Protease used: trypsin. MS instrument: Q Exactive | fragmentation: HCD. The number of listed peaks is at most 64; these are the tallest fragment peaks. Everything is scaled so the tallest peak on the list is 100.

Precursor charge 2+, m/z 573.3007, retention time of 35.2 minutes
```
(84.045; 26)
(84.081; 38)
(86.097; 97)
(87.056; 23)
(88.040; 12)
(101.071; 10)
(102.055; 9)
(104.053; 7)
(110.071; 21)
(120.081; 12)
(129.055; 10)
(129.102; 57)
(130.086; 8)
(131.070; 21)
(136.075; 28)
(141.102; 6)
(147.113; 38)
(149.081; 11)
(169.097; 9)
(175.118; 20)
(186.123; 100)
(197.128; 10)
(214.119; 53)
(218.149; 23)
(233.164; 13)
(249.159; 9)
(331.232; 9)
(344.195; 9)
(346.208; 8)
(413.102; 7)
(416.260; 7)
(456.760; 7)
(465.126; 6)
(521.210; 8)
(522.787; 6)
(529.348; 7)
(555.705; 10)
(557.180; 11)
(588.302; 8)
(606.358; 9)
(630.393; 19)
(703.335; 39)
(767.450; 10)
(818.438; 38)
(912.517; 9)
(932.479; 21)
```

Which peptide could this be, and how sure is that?
NVNPDFIAQK
Match confidence: 0.98

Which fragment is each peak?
{"Imm-Q-17": 84.045, "Imm-K-17": 84.081, "Imm-L/I": 86.097, "a1": 87.056, "Imm-D": 88.040, "Imm-Q": 101.071, "Imm-F": 120.081, "y1-18": 129.102, "y1-17": 130.086, "y1": 147.113, "a2": 186.123, "b2": 214.119, "y3": 346.208, "y5": 606.358, "y7": 818.438, "y8": 932.479}

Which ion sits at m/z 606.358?
The peak at m/z 606.358 is the ion y5, which here means the last 5 residues (FIAQK), charge 1+.